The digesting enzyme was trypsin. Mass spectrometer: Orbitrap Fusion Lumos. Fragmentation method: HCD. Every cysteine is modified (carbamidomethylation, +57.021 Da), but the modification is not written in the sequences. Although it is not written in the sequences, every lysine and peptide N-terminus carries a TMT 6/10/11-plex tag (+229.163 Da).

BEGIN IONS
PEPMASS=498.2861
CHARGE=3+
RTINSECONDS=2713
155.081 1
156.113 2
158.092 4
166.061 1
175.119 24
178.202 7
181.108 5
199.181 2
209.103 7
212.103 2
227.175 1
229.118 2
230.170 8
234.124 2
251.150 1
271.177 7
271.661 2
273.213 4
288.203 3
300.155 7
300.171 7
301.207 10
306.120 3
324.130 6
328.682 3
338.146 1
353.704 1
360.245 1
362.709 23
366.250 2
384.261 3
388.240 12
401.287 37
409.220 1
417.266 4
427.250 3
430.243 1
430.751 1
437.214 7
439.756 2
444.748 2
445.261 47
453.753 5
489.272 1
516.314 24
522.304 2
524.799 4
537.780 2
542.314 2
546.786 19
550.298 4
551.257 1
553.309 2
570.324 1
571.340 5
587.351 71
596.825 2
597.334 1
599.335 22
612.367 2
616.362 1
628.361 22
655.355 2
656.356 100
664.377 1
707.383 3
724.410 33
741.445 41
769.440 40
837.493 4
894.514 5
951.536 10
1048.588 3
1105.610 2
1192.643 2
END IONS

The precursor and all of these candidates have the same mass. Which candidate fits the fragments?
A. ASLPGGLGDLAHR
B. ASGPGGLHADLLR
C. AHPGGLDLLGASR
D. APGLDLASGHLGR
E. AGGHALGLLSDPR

Choose B, ASGPGGLHADLLR.

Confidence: 99%
Ion assignments:
m/z 155.081: int GP
m/z 158.092: y1-NH3
m/z 175.119: y1
m/z 181.108: int HA-CO
m/z 199.181: int LL-CO
m/z 209.103: int HA
m/z 212.103: int GPG
m/z 227.175: int LL
m/z 229.118: int DL
m/z 230.170: intact tag
m/z 251.150: int LH
m/z 271.177: y2-NH3
m/z 273.213: a1
m/z 288.203: y2
m/z 300.155: int ADL
m/z 301.207: b1
m/z 324.130: int HAD
m/z 353.704: y6-H2O++
m/z 360.245: a2
m/z 362.709: y6++
m/z 384.261: y3-NH3
m/z 388.240: b2
m/z 401.287: y3
m/z 417.266: a3
m/z 427.250: b3-H2O
m/z 437.214: int LHAD
m/z 444.748: b8-H2O++
m/z 445.261: b3
m/z 453.753: b8++
m/z 489.272: b9++
m/z 516.314: y4
m/z 524.799: y10++
m/z 537.780: b10-H2O++
m/z 542.314: b4
m/z 546.786: b10++
m/z 553.309: y11++
m/z 570.324: y5-NH3
m/z 571.340: a5
m/z 587.351: y5
m/z 596.825: y12++
m/z 599.335: b5
m/z 628.361: a6
m/z 656.356: b6
m/z 707.383: y6-NH3
m/z 724.410: y6
m/z 741.445: a7
m/z 769.440: b7
m/z 837.493: y7
m/z 894.514: y8
m/z 951.536: y9
m/z 1048.588: y10
m/z 1105.610: y11
m/z 1192.643: y12